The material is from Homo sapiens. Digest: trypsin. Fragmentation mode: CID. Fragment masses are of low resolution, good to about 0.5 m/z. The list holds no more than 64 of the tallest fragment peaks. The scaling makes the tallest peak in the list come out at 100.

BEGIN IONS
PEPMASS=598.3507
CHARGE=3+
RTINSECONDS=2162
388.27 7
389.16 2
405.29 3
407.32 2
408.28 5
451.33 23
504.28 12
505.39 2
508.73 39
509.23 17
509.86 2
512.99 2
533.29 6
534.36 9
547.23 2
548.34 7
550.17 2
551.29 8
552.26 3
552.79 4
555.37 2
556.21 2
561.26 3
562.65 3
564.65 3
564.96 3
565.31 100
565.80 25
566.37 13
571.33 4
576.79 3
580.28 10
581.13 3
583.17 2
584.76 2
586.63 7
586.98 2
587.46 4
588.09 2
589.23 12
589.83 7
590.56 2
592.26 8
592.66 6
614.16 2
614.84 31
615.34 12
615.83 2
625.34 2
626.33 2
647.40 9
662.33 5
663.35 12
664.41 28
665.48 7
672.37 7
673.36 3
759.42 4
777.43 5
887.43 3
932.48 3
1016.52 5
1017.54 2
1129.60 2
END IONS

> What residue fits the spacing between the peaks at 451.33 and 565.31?
The difference is 113.98, which corresponds to asparagine (N), residue mass 114.04.

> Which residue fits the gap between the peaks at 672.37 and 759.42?
The difference is 87.05, which corresponds to serine (S), residue mass 87.03.

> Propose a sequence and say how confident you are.
#1 (+304.21)-AQPASQEIVNK(+304.21) (confidence 0.99)

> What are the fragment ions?
451.33	y1
504.28	b2
505.39	b2+i
508.73	b7^2
548.34	y2-17
561.26	y7^2
565.31	y2
565.80	b8^2
614.84	b9^2
647.40	y3-17
663.35	b10-18^2 or b10-17^2
664.41	y3
665.48	y3+i
672.37	b4
673.36	b4+i
759.42	b5
777.43	y4
887.43	b6
1016.52	b7
1129.60	b8

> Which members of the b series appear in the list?
b2, b4, b5, b6, b7, b8 and b9.

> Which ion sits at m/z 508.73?
The signal at m/z 508.73 is annotated b7^2: the first 7 residues (AQPASQE), charge 2+.